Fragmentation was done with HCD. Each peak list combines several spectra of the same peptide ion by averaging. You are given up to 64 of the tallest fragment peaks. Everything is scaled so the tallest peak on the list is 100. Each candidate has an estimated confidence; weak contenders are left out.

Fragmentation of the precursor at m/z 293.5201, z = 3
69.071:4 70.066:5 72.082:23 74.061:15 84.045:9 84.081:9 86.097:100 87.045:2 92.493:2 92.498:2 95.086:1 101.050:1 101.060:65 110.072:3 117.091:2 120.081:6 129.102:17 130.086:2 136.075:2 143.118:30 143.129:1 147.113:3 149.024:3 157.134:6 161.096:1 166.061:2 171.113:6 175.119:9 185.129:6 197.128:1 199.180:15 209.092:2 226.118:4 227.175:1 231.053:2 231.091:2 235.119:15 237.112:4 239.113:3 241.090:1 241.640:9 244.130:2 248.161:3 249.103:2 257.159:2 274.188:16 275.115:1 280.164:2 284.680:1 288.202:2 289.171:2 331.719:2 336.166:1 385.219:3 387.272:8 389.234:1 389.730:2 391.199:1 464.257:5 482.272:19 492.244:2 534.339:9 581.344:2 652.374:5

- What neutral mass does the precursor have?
  877.538 Da, obtained as 3 × (m/z − 1.00728).

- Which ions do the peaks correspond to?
  y1 +K 147.113; y1++ 74.061; y2 +T 248.161; y3 +H 385.219; y4 +P 482.272; y4++ 241.640; y5 +V 581.344; y6 +A 652.374; b2 +LI 227.175; y1-H2O 129.102; y1-NH3 130.086; y4-H2O 464.257; a2 199.180; int(AV-CO) 143.118; int(IA-CO) 157.134; int(AV) 171.113; int(IA) 185.129; int(VP) 197.128; int(PH) 235.119; int(HT) 239.113; int(PHT) 336.166; imm. P 70.066; imm. V 72.082; imm. K-NH3 84.081; imm. L/I 86.097; imm. H 110.072

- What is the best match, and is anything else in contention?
  LIAVPHTK (prob. 99%)

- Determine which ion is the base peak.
  Ion: imm. L/I. m/z: 86.097. Corresponds to the immonium ion of leucine or isoleucine.

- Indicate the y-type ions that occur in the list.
  y1, y2, y3, y4, y5 and y6.